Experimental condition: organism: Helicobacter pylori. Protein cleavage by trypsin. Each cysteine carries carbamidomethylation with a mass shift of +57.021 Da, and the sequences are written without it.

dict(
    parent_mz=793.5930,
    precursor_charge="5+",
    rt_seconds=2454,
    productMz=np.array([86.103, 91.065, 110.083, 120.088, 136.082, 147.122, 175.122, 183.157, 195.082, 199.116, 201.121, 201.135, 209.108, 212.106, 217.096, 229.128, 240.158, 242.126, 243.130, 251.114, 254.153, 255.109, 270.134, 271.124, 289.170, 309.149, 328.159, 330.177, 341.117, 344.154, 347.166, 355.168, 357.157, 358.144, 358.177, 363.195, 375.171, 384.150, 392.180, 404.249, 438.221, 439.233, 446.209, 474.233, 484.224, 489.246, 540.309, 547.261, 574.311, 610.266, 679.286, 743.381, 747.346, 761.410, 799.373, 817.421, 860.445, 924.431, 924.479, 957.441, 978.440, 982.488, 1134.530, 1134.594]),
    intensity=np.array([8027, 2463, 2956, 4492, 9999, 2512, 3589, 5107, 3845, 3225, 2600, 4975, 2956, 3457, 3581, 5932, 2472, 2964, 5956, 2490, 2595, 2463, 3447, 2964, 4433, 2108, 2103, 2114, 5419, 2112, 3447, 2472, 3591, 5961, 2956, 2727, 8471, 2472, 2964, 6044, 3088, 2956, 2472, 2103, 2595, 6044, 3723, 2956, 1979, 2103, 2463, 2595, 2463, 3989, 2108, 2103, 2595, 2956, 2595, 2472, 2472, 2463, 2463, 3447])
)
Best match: NPYAFFQNHTQAHIEPTILDLDYTPLYDLESGIK, probability 60%
Measured neutral mass: 3962.929 Da
Marked peaks: 404.249 y4, 761.410 y7, 924.479 y8, 212.106 b2, 375.171 b3, 446.209 b4, 195.082 b2-NH3, 357.157 b3-H2O, 358.144 b3-NH3, 540.309 PTILD internal